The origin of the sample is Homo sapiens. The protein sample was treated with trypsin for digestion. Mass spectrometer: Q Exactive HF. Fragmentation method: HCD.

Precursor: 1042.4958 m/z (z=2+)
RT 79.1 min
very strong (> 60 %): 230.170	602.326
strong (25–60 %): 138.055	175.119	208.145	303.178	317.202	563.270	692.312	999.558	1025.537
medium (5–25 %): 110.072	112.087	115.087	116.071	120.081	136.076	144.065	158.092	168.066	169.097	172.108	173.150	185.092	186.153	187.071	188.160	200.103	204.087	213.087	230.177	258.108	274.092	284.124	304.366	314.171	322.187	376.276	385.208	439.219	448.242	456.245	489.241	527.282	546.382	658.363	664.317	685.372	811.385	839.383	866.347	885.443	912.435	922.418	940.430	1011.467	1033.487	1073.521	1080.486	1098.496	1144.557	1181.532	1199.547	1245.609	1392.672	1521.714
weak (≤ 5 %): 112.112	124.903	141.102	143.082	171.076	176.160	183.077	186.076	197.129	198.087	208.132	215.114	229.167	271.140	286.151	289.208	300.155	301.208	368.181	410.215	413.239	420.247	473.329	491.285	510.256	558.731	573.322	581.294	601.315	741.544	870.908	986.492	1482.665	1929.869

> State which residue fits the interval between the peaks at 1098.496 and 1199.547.
The observed gap, 101.051, agrees with the residue mass of threonine (T), 101.048.

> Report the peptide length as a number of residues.
Peptide length = 18 residues.

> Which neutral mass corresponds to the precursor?
2082.977 Da; that is (m/z − 1.00728) times 2.

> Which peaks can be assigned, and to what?
175.119: y1+ +R | 303.178: y3+ +AG | 489.241: y5+ +GE | 602.326: y6+ +L | 885.443: y9+ +PAD | 986.492: y10+ +T | 1073.521: y11+ +S | 1144.557: y12+ +A | 1245.609: y13+ +T | 1392.672: y14+ +F | 1521.714: y15+ +E | 317.202: b1+ +(tmt)-S | 448.242: b2+ +M | 563.270: b3+ +D | 692.312: b4+ +E | 839.383: b5+ +F | 940.430: b6+ +T | 1011.467: b7+ +A | 1098.496: b8+ +S | 1199.547: b9+ +T | 1482.665: b12+ +PAD | 158.092: y1-NH3+ | 215.114: y2-NH3+ | 286.151: y3-NH3+ | 922.418: b6-H2O+ | 1080.486: b8-H2O+ | 1181.532: b9-H2O+ | 289.208: a1+ | 420.247: a2+ | 664.317: a4+ | 811.385: a5+ | 912.435: a6+ | 1033.487: prec-H2O++ | 141.102: int PA-CO | 169.097: int PA | 187.071: int AD | 258.108: int GEA | 284.124: int PAD | 300.155: int ADL | 112.087: R-NH3 immonium | 120.081: F immonium | 230.170: intact tag

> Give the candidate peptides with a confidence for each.
(tmt)-SMDEFTASTPADLGEAGR
Confidence: 0.99

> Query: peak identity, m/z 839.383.
m/z 839.383 = b5+; the first 5 residues (SMDEF), charge 1+.

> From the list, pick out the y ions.
y1, y3, y5, y6, y9, y10, y11, y12, y13, y14 and y15.